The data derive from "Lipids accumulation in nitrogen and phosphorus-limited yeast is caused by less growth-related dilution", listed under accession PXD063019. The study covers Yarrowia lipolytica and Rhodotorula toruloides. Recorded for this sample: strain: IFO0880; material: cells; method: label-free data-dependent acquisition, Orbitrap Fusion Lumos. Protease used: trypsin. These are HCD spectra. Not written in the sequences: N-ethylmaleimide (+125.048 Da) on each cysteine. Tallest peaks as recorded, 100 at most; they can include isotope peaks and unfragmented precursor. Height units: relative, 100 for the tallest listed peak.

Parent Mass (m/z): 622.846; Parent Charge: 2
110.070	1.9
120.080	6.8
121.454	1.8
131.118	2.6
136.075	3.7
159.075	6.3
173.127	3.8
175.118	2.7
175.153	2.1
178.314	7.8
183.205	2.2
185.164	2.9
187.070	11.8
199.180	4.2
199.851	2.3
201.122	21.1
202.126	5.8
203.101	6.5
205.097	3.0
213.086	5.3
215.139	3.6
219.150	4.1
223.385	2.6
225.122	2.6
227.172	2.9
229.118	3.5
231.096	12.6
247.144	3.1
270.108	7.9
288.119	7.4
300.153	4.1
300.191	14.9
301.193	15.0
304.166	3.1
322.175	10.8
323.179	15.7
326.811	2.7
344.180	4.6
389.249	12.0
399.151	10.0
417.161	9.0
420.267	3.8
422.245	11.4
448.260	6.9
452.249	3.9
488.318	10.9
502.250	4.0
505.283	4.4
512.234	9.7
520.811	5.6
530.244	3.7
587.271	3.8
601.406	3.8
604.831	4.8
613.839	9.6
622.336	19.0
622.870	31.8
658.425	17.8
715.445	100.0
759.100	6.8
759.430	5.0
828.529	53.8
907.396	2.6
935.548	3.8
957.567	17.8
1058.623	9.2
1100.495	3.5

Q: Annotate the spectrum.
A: 175.118: y1, 389.249: y3, 488.318: y4, 601.406: y5, 658.425: y6, 715.445: y7, 828.529: y8, 957.567: y9, 1058.623: y10, 187.070: b2, 288.119: b3, 417.161: b4, 530.244: b5, 587.271: b6, 520.811: y10-H2O++, 270.108: b3-H2O, 399.151: b4-H2O, 512.234: b5-H2O, 159.075: a2, 502.250: a5, 613.839: precursor-H2O++, 173.127: internal-VT-CO, 201.122: internal-VT, 203.101: internal-ET-CO, 213.086: internal-ET-H2O, 215.139: internal-TL, 231.096: internal-ET, 300.153: internal-ELG, 344.180: internal-TEL, 202.126: internal-VT 13C

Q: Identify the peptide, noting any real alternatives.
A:
- GETELGGLVTLR - confident

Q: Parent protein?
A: Mediator of RNA polymerase II transcription subunit 17 (FGENESH: predicted gene_8.276, A0A0K3CJ87, Rhodotorula toruloides), residues 527 to 538.